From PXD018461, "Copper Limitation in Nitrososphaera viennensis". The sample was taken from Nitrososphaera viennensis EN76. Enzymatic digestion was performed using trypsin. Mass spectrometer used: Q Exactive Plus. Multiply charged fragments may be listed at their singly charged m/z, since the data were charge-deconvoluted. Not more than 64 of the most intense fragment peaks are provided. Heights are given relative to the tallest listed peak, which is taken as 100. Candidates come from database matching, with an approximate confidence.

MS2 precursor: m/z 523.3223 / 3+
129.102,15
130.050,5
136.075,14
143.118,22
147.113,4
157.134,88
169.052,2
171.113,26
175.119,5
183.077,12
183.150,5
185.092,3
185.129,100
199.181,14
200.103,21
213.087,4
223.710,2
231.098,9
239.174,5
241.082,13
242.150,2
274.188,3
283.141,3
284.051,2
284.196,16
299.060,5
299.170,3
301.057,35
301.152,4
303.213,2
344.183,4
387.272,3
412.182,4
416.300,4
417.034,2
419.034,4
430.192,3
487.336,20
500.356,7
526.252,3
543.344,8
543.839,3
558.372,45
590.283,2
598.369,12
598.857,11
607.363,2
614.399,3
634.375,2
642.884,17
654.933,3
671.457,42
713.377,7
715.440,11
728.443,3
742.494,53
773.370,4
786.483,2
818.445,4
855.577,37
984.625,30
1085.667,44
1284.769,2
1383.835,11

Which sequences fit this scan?
LAVAQTELALAALRK, probability 99%

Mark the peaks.
129.102 [y1-H2O]; 143.118 [int AV-CO]; 147.113 [y1]; 157.134 [a2]; 171.113 [int AV]; 185.129 [b2]; 200.103 [int AQ]; 213.087 [int TE-H2O]; 231.098 [int TE]; 242.150 [int AVA]; 283.141 [int AQT-H2O]; 284.196 [b3]; 299.170 [int VAQ]; 301.152 [int AQT]; 303.213 [y2]; 344.183 [int TEL]; 416.300 [y3]; 430.192 [int AQTE]; 487.336 [y4]; 543.344 [y10++]; 558.372 [y5]; 598.369 [y11-H2O++]; 598.857 [y11-NH3++]; 607.363 [y11++]; 634.375 [y12-NH3++]; 642.884 [y12++]; 671.457 [y6]; 713.377 [b7]; 742.494 [y7]; 855.577 [y8]; 984.625 [y9]; 1085.667 [y10]; 1284.769 [y12]; 1383.835 [y13]